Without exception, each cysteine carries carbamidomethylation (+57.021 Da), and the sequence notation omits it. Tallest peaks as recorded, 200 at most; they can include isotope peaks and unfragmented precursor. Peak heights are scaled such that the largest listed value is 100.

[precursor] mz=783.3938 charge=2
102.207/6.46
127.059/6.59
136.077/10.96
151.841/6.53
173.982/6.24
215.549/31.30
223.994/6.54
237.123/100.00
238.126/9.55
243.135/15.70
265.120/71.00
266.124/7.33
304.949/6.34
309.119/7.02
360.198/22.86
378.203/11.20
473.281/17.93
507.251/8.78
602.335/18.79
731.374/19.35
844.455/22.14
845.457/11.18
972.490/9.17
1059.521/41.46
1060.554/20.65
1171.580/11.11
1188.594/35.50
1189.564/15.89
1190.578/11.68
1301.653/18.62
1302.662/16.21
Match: TYLESQLEELGQR
Match probability: 99%
Close rivals: none
Mods: none
Monoisotopic mass: 1564.7733 Da
Explained intensity: 75%
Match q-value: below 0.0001
Source protein: Cell wall synthesis protein Wag31 (wag31, P9WMU1)
Location: 225-237
Precursor neutral mass: 1564.773 Da
Peak identities: 360.198 -> y3 +GQR, 473.281 -> y4 +L, 602.335 -> y5 +E, 731.374 -> y6 +E, 844.455 -> y7 +L, 1188.594 -> y10 +ESQ, 1301.653 -> y11 +L, 265.120 -> b2 +TY, 378.203 -> b3 +L, 507.251 -> b4 +E, 1171.580 -> y10-NH3, 1189.564 -> b10-NH3, 237.123 -> a2, 243.135 -> internal LE, 136.077 -> immonium Y, 238.126 -> a2 isotope, 266.124 -> b2 isotope, 845.457 -> y7 isotope, 1190.578 -> b10-NH3 isotope, 1302.662 -> y11 isotope

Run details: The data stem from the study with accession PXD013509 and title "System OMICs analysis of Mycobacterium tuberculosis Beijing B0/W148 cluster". The sample under study is from Mycobacterium tuberculosis. Sample details: material: cells; medium: Middlebrook 7H9 with OADC; extract: whole-cell lysate, in-gel trypsin digest. The digesting enzyme was trypsin. Source instrument: Q Exactive.